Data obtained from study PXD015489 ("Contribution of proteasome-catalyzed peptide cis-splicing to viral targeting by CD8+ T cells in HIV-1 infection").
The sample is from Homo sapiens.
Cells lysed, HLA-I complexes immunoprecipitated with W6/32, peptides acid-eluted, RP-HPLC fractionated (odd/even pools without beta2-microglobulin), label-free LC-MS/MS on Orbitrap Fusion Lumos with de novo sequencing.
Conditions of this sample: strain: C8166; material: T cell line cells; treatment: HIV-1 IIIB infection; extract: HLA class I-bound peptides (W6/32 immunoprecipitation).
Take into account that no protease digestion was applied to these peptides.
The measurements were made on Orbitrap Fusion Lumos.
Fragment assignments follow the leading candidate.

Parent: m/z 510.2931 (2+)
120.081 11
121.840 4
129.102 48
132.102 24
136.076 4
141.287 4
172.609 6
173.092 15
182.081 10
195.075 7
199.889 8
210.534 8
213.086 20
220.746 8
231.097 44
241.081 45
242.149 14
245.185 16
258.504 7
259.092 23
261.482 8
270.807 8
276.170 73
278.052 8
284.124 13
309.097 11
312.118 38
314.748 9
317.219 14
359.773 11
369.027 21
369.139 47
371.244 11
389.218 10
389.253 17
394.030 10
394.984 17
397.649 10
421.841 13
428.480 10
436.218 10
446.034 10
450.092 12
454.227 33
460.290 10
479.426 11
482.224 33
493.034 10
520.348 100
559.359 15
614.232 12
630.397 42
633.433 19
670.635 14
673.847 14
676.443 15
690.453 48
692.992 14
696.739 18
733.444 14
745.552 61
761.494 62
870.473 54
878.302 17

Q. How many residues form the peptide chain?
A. Number of residues: 9.

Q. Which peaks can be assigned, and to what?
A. 132.102 [y1 +L] | 245.185 [y2 +L] | 520.348 [y4 +FK] | 633.433 [y5 +I] | 317.219 [y5^2+] | 690.453 [y6 +G] | 761.494 [y7 +A] | 259.092 [b2 +EE] | 241.081 [b2-H2O] | 312.118 [b3-H2O] | 369.139 [b4-H2O] | 482.224 [b5-H2O] | 870.473 [b8-H2O] | 231.097 [a2] | 242.149 [AGI internal] | 276.170 [FK internal] | 389.218 [AGIF internal] | 389.253 [IFK internal] | 120.081 [immonium F]

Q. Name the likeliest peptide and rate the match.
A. EEAGIFKLL (0.99)

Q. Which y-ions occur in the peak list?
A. y1, y2, y4, y5, y6 and y7.

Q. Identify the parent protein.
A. Meiotic recombination protein DMC1/LIM15 homolog (DMC1, Q14565), residues 212 to 220.

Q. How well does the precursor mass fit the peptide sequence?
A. Theory gives m/z 510.2922; the error is then +1.7 ppm.

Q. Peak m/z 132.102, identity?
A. At m/z 132.102 the ion is y1, which denotes the last residue (L), charge 1+.